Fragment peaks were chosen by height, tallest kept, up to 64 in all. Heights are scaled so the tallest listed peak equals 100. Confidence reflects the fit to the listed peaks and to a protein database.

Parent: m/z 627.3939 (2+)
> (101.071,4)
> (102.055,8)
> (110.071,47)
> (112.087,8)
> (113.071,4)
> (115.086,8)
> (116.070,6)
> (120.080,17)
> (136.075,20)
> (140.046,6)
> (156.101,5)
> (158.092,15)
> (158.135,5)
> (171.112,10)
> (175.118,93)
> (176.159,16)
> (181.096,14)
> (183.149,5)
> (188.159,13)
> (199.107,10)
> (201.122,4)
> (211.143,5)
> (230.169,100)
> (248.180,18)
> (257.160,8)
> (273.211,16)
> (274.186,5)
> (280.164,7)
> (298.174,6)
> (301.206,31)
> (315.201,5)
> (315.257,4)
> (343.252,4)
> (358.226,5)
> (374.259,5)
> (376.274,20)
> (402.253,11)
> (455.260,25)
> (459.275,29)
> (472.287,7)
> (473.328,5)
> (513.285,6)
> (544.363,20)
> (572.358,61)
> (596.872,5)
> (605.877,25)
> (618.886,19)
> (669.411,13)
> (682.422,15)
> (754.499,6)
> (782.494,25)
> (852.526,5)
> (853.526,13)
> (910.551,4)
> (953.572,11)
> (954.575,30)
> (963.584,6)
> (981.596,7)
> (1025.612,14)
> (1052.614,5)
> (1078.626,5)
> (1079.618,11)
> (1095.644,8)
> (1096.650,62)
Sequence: (+229.16)-ATGLPLPTVR
Estimated probability: 99%
Precursor error: +2.1 ppm
Share of listed intensity explained: 52%
Protein: Ig-like domain-containing protein (NEMVEDRAFT_v1g4493, A7TCD9)
Location: 112-121
Species: Nematostella vectensis
Observed mass: 1252.773 Da
Fragment assignments: 112.09 = immonium R-17, 158.09 = y1-17, 175.12 = y1, 230.17 = whole tag, 257.16 = y2-17, 273.21 = a1, 274.19 = y2, 280.16 = internal PTV-18, 298.17 = internal PTV, 301.21 = b1, 374.26 = a2, 402.25 = b2, 455.26 = y4-17, 459.28 = b3, 472.29 = y4, 544.36 = a4, 572.36 = b4, 669.41 = b5, 682.42 = y6, 754.50 = a6, 782.49 = b6, 852.53 = y8, 953.57 = y9

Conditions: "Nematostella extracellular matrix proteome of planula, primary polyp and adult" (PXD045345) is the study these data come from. This one is from Nematostella vectensis. Experimental condition: material: decellularized mesoglea (extracellular matrix). Digestion enzyme: trypsin. For these measurements the instrument was Q Exactive.